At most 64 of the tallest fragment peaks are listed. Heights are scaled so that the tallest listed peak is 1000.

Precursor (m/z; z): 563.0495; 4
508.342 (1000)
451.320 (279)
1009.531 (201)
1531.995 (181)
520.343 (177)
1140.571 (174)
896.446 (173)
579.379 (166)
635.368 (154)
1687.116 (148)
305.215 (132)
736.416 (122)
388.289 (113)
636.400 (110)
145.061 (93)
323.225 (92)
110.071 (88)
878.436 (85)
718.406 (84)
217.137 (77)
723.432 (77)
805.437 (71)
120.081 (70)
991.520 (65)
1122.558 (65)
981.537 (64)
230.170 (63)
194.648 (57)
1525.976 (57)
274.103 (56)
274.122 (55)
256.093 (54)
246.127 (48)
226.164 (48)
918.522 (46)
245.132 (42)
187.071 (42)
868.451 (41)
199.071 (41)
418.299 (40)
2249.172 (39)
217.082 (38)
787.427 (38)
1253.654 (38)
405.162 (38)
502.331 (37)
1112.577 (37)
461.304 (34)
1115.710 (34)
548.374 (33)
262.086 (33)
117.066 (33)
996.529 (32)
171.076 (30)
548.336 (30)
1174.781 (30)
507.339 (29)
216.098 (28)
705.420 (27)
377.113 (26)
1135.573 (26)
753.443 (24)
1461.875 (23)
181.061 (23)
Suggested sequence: SK[+304.2071]DTC[+57.0215]IMISGESGAGK[+304.2071]
P(correct): 99%
Next best: none close
PTMs: a TMTpro tag on K2, carbamidomethylation on C5 and a TMTpro tag on K16 | Formula: C81[13C]14H163N21[15N]4O32S2 | Error: +0.0 ppm | Explained intensity: 76% | Protein match: Unconventional myosin-Id (Myo1d, Q63357) | Measured neutral mass: 2248.169 Da | Order not shown by the fragments: S1-K2, S9-E11
Interpreted peaks: 117.066 = internal SG-CO | 145.061 = internal SG | 187.071 = internal GE | 199.071 = internal DT-H2O | 216.098 = internal SGA | 217.082 = internal DT | 217.137 = internal IM-CO | 226.164 = y1++ | 245.132 = internal IM | 246.127 = internal C[+57.0215]I-CO | 256.093 = internal SGE-H2O | 262.086 = internal TC[+57.0215] | 274.103 = internal SGE | 274.122 = internal C[+57.0215]I | 305.215 = tag ion | 377.113 = internal DTC[+57.0215] | 405.162 = internal C[+57.0215]IM | 451.320 = y1+ | 502.331 = b2-H2O+ | 508.342 = y2+ | 520.343 = b2+ | 548.336 = internal K[+304.2071]D | 579.379 = y3+ | 635.368 = b3+ | 636.400 = y4+ | 705.420 = y5-H2O+ | 718.406 = b4-H2O+ | 723.432 = y5+ | 736.416 = b4+ | 868.451 = a5+ | 878.436 = b5-H2O+ | 896.446 = b5+ | 981.537 = a6+ | 991.520 = b6-H2O+ | 996.529 = y8+ | 1009.531 = b6+ | 1112.577 = a7+ | 1122.558 = b7-H2O+ | 1140.571 = b7+ | 1253.654 = b8+ | 2249.172 = precursor+

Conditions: The sample derives from Rattus norvegicus. Conditions of this sample: material: hippocampus; time: young adult (8 weeks old at start); tmt mix: ethanol gavage and water gavage rats; fraction: 22. The peptides come from proteins digested with trypsin. Spectra were acquired on Q Exactive HF.